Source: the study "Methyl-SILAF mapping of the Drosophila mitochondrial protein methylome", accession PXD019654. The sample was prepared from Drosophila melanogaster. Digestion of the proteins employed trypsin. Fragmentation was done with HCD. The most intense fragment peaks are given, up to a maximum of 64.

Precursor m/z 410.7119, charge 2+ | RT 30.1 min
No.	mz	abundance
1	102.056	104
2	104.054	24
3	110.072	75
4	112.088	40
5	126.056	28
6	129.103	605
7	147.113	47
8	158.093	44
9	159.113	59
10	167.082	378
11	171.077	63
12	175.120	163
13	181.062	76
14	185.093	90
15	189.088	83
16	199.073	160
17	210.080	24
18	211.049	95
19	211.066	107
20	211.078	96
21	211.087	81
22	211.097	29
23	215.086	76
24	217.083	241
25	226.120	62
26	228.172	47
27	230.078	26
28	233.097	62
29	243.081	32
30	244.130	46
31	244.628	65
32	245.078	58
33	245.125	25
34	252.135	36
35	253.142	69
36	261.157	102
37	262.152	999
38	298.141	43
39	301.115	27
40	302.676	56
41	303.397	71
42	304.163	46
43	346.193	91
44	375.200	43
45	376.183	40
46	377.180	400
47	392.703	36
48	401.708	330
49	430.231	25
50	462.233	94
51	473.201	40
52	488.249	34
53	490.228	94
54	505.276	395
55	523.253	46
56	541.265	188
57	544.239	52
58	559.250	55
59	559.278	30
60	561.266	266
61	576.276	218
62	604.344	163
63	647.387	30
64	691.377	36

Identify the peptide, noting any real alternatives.
ESVKDSR
How sure: very high, 99%

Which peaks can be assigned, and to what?
175.120 y1, 262.152 y2, 377.180 y3, 505.276 y4, 253.142 y4++, 604.344 y5, 302.676 y5++, 691.377 y6, 346.193 y6++, 217.083 b2, 559.278 b5, 158.093 y1-NH3, 245.125 y2-NH3, 488.249 y4-NH3, 244.628 y4-NH3++, 199.073 b2-H2O, 298.141 b3-H2O, 541.265 b5-H2O, 102.056 a1, 189.088 a2, 401.708 p-H2O++, 228.172 VK internal, 244.130 KD internal, 430.231 SVKD internal, 112.088 immonium R-NH3

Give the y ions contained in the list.
y1, y2, y3, y4, y5 and y6.